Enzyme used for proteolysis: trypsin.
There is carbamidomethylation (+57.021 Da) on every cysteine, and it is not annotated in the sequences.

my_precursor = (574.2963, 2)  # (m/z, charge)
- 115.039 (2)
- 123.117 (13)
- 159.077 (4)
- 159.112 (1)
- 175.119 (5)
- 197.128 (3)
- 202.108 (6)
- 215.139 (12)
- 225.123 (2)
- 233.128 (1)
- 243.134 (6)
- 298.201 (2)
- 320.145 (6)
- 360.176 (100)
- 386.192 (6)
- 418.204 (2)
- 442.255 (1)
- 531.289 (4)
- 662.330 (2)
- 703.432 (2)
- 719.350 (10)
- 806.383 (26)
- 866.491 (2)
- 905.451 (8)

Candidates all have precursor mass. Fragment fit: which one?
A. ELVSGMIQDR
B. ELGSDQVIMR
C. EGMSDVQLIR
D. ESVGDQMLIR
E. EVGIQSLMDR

Option A: ELVSGMIQDR. The b and y ions that match come to 9 for A, 3 for B, 1 for C, 1 for D and 1 for E.

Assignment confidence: fairly confident
Peaks accounted for:
ion	m/z
y6^2+	360.176
y7	806.383
a2	215.139
y6	719.350
y8	905.451
b2	243.134
y1	175.119
y4	531.289
b2-H2O	225.123
y3	418.204
y5	662.330